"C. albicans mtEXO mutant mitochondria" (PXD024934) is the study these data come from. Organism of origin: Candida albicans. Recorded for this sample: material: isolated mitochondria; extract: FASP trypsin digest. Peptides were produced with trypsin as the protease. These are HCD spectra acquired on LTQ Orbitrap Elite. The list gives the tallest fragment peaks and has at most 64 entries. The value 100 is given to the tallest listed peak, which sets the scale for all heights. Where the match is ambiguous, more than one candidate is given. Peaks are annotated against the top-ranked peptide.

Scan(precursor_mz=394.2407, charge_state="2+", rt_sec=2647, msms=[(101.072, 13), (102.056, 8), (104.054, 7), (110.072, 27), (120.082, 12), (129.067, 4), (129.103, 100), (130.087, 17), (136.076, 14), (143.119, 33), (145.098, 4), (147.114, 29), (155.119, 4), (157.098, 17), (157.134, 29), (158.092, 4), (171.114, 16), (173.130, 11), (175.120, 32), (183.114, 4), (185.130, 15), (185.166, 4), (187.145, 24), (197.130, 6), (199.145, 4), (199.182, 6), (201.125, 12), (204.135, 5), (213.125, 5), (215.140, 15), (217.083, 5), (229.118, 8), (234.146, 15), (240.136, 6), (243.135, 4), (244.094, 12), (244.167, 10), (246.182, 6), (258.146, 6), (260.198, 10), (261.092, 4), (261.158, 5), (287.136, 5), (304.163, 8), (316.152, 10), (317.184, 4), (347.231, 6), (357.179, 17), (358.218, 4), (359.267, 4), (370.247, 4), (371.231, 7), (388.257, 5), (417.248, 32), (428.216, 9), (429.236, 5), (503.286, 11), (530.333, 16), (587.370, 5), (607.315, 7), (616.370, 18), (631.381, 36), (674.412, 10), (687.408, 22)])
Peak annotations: 102.056 E immonium; 129.103 a2+; 157.098 b2+; 158.092 y1-NH3+; 175.120 y1+; 240.136 b3-H2O+; 258.146 b3+; 287.136 y2-NH3+; 304.163 y2+; 371.231 b4+; 417.248 y3+; 530.333 y4+; 631.381 y5+
Peptide call: GVTLIER - 0.98
Theoretical neutral mass: 786.4600 Da; Explained intensity: 34%; Bonds covered: 5 of 6; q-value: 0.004; Protein: RING-type E3 ubiquitin transferase (DOA10, A0A1D8PR66); Taxon: Candida albicans; Observed mass: 786.467 Da